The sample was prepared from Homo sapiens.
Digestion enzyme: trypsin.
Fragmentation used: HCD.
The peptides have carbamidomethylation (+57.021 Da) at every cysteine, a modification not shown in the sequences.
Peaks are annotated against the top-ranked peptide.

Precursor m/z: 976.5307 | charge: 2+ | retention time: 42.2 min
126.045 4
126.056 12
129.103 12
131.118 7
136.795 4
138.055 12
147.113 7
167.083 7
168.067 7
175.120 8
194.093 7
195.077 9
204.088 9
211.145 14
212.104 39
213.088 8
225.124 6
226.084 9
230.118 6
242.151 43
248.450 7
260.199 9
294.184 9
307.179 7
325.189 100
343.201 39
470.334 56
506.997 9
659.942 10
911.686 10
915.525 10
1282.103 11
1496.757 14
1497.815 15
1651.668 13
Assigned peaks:
147.11: y1 +K
260.20: y2 +L
470.33: y4 +PL
915.53: y8
1496.76: y13
242.15: b2 +IQ
343.20: b3 +T
129.10: y1-H2O
225.12: b2-NH3
325.19: b3-H2O
211.15: internal-LP
212.10: internal-PN
Proposed peptide: IQTLPNQNQSQTQ[+0.9840]PLLK (confidence 40%) / IQTLPNQNQSQ[+0.9840]TQPLLK (confidence 30%) / IQTLPN[+0.9840]QNQSQTQPLLK (confidence 5%) / IQTLPNQN[+0.9840]QSQTQPLLK (confidence 5%)
Precursor neutral mass: 1951.047 Da